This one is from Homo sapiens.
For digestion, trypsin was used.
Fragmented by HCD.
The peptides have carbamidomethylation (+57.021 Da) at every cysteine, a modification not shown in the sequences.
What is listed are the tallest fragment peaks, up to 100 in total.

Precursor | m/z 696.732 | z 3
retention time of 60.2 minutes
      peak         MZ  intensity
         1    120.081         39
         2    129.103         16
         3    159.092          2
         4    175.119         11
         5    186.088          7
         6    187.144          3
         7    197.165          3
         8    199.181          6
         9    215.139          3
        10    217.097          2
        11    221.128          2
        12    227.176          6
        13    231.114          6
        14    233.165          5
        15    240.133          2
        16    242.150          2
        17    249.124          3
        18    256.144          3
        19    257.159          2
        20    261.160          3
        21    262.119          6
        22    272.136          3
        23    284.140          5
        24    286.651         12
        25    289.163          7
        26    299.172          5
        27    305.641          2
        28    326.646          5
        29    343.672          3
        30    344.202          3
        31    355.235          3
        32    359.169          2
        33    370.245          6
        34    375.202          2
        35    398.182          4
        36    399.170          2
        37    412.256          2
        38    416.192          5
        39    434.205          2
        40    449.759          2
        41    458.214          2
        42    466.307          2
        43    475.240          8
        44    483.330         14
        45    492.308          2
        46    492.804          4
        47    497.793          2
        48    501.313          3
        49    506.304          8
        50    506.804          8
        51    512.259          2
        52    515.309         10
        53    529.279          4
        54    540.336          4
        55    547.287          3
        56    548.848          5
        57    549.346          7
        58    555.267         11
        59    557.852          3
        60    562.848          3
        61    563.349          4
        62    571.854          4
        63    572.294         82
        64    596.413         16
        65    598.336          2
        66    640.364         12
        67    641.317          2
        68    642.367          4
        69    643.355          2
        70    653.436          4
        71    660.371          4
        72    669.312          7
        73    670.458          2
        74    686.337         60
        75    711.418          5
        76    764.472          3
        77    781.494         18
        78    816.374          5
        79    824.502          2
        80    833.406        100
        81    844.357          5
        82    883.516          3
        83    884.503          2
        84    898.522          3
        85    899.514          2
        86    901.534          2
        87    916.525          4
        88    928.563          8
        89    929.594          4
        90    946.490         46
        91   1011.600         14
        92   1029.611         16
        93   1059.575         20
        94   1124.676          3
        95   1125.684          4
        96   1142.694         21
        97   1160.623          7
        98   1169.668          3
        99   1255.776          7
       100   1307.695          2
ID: KQLLLGQFTLLFNPWNR
Certainty: confident, 99%
Modifications: none; Monoisotopic mass: 2087.1680 Da; Intensity explained: 83%; Source protein: Protein 4.2 (EPB42, P16452); Observed mass: 2087.174 Da; Residues whose order the peaks leave open: K1-Q2
Marked peaks: 175.119 (y1); 289.163 (y2); 475.240 (y3); 572.294 (y4); 286.651 (y4^2); 686.337 (y5); 343.672 (y5^2); 833.406 (y6); 946.490 (y7); 1059.575 (y8); 1160.623 (y9); 1307.695 (y10); 257.159 (b2); 370.245 (b3); 483.330 (b4); 596.413 (b5); 653.436 (b6); 781.494 (b7); 928.563 (b8); 1029.611 (b9); 515.309 (b9^2); 1142.694 (b10); 571.854 (b10^2); 1255.776 (b11); 272.136 (y2-NH3); 458.214 (y3-NH3); 555.267 (y4-NH3); 669.312 (y5-NH3); 816.374 (y6-NH3); 240.133 (b2-NH3); 120.081 (b2-H2O^2); 466.307 (b4-NH3); 233.165 (b4-H2O^2); 764.472 (b7-NH3); 1011.600 (b9-H2O); 506.304 (b9-H2O^2); 1124.676 (b10-H2O); 562.848 (b10-H2O^2); 186.088 (int GQ); 187.144 (int TL-CO); 199.181 (int LL-CO); 215.139 (int TL); 221.128 (int FT-CO); 227.176 (int LL); 231.114 (int FT-H2O); 242.150 (int QL); 249.124 (int FT); 256.144 (int PW-CO); 261.160 (int LF); 262.119 (int FN); 284.140 (int PW); 299.172 (int LGQ); 355.235 (int QLL); 359.169 (int FNP); 375.202 (int LFN); 398.182 (int NPW); 412.256 (int LLGQ); 434.205 (int GQFT); 159.092 (immonium W); 506.804 (b9-H2O^2+i); 563.349 (b10-H2O^2+i); 1125.684 (b10-H2O+i)